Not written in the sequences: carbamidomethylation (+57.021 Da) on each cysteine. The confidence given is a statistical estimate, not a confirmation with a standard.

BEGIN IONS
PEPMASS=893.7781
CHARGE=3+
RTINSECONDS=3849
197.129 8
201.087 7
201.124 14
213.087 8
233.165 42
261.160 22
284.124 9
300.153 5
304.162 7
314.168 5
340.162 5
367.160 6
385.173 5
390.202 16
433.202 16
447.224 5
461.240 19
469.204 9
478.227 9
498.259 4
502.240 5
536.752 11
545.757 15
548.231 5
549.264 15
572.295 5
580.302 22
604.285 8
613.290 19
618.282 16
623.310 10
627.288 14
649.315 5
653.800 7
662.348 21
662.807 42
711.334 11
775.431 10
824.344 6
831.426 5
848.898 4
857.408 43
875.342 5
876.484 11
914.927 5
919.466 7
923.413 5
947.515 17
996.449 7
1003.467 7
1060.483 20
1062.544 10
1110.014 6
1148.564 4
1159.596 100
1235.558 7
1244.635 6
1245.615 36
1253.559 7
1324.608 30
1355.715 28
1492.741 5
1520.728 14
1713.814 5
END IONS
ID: TVVAHWHGDSYAPVPDATLLASTDR
How sure: firm, 99%
Molecular formula: C119H179N33O38
Calculated mass: 2678.3089 Da
Explained intensity: 56%
Neutral mass: 2678.312 Da
Stretches of unproven order: T1-V2, V3-H7, G8-D9, S22-R25
Identified fragments:
478.227	y4
549.264	y5
662.348	y6
775.431	y7
876.484	y8
947.515	y9
1062.544	y10
1159.596	y11
580.302	y11^2+
1355.715	y13
201.124	b2
831.426	b7
1003.467	b9
502.240	b9^2+
545.757	b10^2+
1253.559	b11
627.288	b11^2+
1324.608	b12
662.807	b12^2+
711.334	b13^2+
1520.728	b14
536.752	b10-H2O^2+
1235.558	b11-H2O
618.282	b11-H2O^2+
653.800	b12-H2O^2+
1492.741	a14
197.129	PV internal
213.087	PD internal
284.124	PDA internal
385.173	PDAT internal
498.259	PDATL internal

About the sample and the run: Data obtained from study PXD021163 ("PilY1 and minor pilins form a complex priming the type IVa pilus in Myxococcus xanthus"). The biological source of the sample is Myxococcus xanthus DK 1622. The sample: strain: DK1622 derivative. enzyme=trypsin. Instrument | Q Exactive.